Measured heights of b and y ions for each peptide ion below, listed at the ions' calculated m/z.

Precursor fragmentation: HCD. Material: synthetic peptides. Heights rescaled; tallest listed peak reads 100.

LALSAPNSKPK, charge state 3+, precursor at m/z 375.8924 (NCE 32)
147.113	28	y1
185.128	56	b2
244.166	29	y2
335.698	100	y6++
371.216	17	y7++
372.261	8	y3
414.732	9	y8++
456.282	4	b5
459.293	18	y4
471.274	5	y9++
573.336	22	y5
670.388	82	y6
741.425	19	y7
828.457	43	y8

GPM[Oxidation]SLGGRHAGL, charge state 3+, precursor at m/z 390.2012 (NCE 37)
132.102	29	y1
155.081	24	b2
189.123	21	y2
260.160	3	y3
302.117	3	b3
305.675	1	y6++
334.185	12	y7++
386.692	1	b8++
389.149	3	b4
390.727	9	y8++
397.219	8	y4
434.243	11	y9++
455.222	2	b9++
490.740	3	b10++
507.761	2	y10++
519.251	3	b11++
553.320	3	y5
610.342	13	y6
667.363	100	y7
772.377	2	b8
780.448	20	y8
867.480	13	y9

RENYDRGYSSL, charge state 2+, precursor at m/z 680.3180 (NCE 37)
132.102	22	y1
219.134	48	y2
286.151	17	b2
306.166	7	y3
400.194	14	b3
417.696	41	b6++
446.207	4	b7++
527.739	9	b8++
563.257	22	b4
571.255	13	b9++
614.771	42	b10++
678.284	100	b5
682.352	66	y6
797.379	9	y7
960.442	12	y8
1074.485	41	y9
1203.528	28	y10

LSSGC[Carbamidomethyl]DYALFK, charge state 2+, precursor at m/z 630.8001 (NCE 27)
147.113	13	y1
201.123	44	b2
288.155	1	b3
294.181	26	y2
345.177	2	b4
407.265	11	y3
458.715	15	y7++
478.302	11	y4
487.226	6	y8++
505.208	1	b5
530.742	24	y9++
574.258	16	y10++
620.234	1	b6
641.366	15	y5
756.393	24	y6
783.298	1	b7
854.335	3	b8
916.423	19	y7
967.419	2	b9
973.445	43	y8
1060.477	100	y9
1114.487	1	b10
1147.509	52	y10

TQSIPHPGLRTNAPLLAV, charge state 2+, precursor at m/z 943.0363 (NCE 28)
189.123	6	y2
230.114	57	b2
302.207	3	y3
317.146	61	b3
430.230	8	b4
512.344	16	y5
583.381	3	y6
651.849	3	b12++
664.341	31	b6
687.368	19	b13++
728.425	46	y14++
735.894	14	b14++
761.394	4	b7
784.967	5	y15++
792.436	55	b15++
828.483	9	y16++
848.978	60	b16++
884.497	37	b17++
954.573	3	y9
1124.679	6	y11
1188.648	5	b11
1221.731	100	y12
1302.691	8	b12
1358.790	13	y13
1373.728	15	b13
1455.843	99	y14
1655.959	5	y16

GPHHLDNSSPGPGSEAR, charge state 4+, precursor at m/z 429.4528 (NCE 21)
155.081	11	b2
231.619	5	y4++
246.156	16	y2
308.656	100	y6++
329.159	6	b6++
337.167	9	y7++
367.169	5	b11+++
375.199	9	y3
385.693	14	y8++
418.527	4	b13+++
429.199	18	b4
429.209	18	y9++
429.696	31	b8++
462.231	25	y4
473.212	47	b9++
519.252	76	y5
521.739	3	b10++
550.249	66	b11++
616.305	29	y6
627.286	2	b13++
657.310	3	b6
673.326	20	y7
771.353	3	b7
858.385	2	b8
945.417	7	b9

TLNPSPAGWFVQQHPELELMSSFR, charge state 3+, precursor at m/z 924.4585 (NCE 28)
175.119	3	y1
215.139	74	b2
322.187	1	y2
329.182	50	b3
409.219	3	y3
426.235	4	b4
496.251	9	y4
513.267	11	b5
604.803	6	y10++
627.292	4	y5
673.332	5	y11++
681.357	1	b7
737.361	1	y12++
738.378	2	b8
740.376	5	y6
801.391	6	y13++
850.925	11	y14++
869.419	4	y7
924.457	42	b9
924.459	42	y15++
982.503	3	y8
1017.499	11	y16++
1046.010	22	y17++
1081.528	10	y18++
1111.545	2	y9
1130.054	99	y19++
1173.570	21	y20++
1208.598	31	y10
1222.097	100	y21++
1279.118	13	y22++
1345.657	9	y11
1473.715	4	y12
1601.774	4	y13
1700.842	2	y14

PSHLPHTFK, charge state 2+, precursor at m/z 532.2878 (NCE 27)
147.113	7	y1
185.092	1	b2
294.181	2	y2
322.151	4	b3
435.235	5	b4
440.245	14	y7++
483.761	7	y8++
532.288	100	y4
629.341	18	y5
742.425	7	y6

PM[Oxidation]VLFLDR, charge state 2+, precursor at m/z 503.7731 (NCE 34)
175.119	76	y1
245.095	88	b2
290.146	4	y2
344.164	34	b3
403.230	18	y3
455.247	4	y7++
457.248	11	b4
550.298	61	y4
604.316	5	b5
663.382	63	y5
762.451	100	y6
909.486	29	y7

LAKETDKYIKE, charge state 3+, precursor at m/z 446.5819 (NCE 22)
148.060	43	y1
185.128	28	b2
276.155	17	y2
276.655	11	y4++
313.223	2	b3
329.674	3	b6++
340.703	24	y5++
389.239	11	y3
393.721	14	b7++
398.216	2	y6++
442.266	8	b4
448.740	14	y7++
475.253	10	b8++
513.261	11	y8++
531.795	8	b9++
543.314	2	b5
552.303	19	y4
577.309	100	y9++
595.843	27	b10++
612.827	99	y10++
658.341	10	b6
680.398	3	y5
786.436	4	b7
896.472	2	y7
949.499	4	b8
1025.515	3	y8
1062.583	6	b9

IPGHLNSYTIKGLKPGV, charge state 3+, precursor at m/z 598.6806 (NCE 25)
118.086	6	y1
211.144	24	b2
268.166	6	b3
272.160	53	y3
349.732	35	y7++
400.255	6	y4
405.224	17	b4
406.274	17	y8++
456.797	9	y9++
492.251	15	b9++
518.309	5	b5
570.361	93	y6
581.845	4	y11++
612.840	12	b11++
632.352	5	b6
638.867	29	y12++
641.351	5	b12++
695.409	53	y13++
697.893	8	b13++
698.456	37	y7
761.941	26	b14++
763.938	19	y14++
792.449	100	y15++
811.540	8	y8
840.975	60	y16++
912.588	9	y9
983.495	22	b9
1096.579	24	b10